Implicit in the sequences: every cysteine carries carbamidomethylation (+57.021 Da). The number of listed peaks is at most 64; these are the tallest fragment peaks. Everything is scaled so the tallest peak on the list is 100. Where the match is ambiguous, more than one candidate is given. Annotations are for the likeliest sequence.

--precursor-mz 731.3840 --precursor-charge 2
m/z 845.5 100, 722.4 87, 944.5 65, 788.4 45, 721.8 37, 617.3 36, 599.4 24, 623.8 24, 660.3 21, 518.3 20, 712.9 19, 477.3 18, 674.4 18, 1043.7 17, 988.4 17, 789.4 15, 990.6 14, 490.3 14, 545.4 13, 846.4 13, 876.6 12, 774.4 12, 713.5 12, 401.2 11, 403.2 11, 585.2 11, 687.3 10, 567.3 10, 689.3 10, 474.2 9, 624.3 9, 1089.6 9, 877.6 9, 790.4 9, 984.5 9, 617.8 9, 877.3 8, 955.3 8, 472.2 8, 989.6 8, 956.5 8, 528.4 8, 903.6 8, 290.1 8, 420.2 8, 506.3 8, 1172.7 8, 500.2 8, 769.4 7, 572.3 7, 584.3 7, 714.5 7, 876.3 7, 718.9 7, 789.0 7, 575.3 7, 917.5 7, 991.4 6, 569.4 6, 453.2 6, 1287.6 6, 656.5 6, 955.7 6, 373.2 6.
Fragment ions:
845.5 → y9
722.4 → parent-H2O++
944.5 → y10
788.4 → y8
617.3 → b6
599.4 → b6-H2O
660.3 → y6
518.3 → b5
674.4 → b7
1043.7 → y11
988.4 → b11
490.3 → a5
545.4 → y5
846.4 → y9 iso1
774.4 → a9
713.5 → b8-H2O
401.2 → b4-H2O
403.2 → y3
474.2 → y4
290.1 → y2
500.2 → b5-H2O
714.5 → b8-H2O iso1
917.5 → b10
1287.6 → b14
656.5 → b7-H2O
Candidate sequences:
1) LASFVVGGADAAIDR (99%)
Precursor error: -6.1 ppm
Explained intensity: 60%
Cleavages seen: 10 of 14
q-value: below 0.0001
Protein match: 3-hydroxyisobutyrate dehydrogenase (AB1Y20_014971, A0AB34JWG7)
Location: 160-174

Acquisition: Source species: Prymnesium parvum. Sample details: strain: 12B1; material: lyophilized cell pellet; extract: tryptic peptides (urea/SDS lysate). Protein digestion was performed with trypsin. Data were collected with CID fragmentation on Orbitrap Fusion. Expect fragment mass errors of up to 0.5 m/z.